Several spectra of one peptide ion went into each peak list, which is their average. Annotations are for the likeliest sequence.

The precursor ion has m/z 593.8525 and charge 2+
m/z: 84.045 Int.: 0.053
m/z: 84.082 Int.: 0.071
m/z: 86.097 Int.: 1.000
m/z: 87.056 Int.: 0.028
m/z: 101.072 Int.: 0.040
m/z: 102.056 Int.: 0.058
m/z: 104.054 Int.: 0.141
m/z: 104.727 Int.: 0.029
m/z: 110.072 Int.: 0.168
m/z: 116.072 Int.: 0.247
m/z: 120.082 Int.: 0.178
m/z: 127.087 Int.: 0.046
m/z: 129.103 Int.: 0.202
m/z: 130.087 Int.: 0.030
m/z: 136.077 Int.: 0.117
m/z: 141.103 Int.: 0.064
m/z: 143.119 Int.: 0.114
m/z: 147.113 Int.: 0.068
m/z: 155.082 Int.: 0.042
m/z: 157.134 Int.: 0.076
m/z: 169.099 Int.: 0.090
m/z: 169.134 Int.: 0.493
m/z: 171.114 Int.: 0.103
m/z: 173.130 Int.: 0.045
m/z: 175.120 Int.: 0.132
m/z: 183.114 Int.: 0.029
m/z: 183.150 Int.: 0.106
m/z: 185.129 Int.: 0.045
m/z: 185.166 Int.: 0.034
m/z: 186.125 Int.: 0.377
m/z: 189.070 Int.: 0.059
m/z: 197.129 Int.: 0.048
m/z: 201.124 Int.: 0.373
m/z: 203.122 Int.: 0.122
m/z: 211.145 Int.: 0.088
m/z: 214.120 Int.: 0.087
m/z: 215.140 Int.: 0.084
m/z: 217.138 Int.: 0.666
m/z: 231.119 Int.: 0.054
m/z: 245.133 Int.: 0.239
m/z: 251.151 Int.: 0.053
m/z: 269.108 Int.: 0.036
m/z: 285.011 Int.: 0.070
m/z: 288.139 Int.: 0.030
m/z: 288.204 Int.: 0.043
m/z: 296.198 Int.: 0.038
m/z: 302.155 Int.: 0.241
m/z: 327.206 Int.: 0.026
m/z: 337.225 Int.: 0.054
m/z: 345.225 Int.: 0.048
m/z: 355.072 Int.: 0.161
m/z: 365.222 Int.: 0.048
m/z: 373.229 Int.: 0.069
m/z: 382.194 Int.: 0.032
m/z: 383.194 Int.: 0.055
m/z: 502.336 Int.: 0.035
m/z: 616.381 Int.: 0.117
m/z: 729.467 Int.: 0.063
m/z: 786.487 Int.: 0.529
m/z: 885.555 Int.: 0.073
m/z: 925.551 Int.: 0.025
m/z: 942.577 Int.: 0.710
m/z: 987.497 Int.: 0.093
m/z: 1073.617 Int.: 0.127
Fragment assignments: 175.120 is y1 | 288.204 is y2 | 502.336 is y4 | 616.381 is y5 | 729.467 is y6 | 786.487 is y7 | 885.555 is y8 | 942.577 is y9 | 1073.617 is y10 | 245.133 is b2 | 302.155 is b3 | 925.551 is y9-NH3 | 217.138 is a2 | 143.119 is internal GL-CO | 171.114 is internal GL | 189.070 is internal MG | 197.129 is internal TI-H2O | 214.120 is internal GVG | 215.140 is internal TI | 288.139 is internal MGV | 327.206 is internal GVGL | 86.097 is immonium L/I | 87.056 is immonium N | 104.054 is immonium M
Shortlist:
#1 IMGVGLNTILR, 0.99
PTMs: none; Theoretical neutral mass: 1185.6904 Da; Explained intensity: 54%; Backbone bonds with an ion: 9 of 10; Order taken from the database: T8-I9

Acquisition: Sample species: Escherichia coli. Fragmentation type: HCD.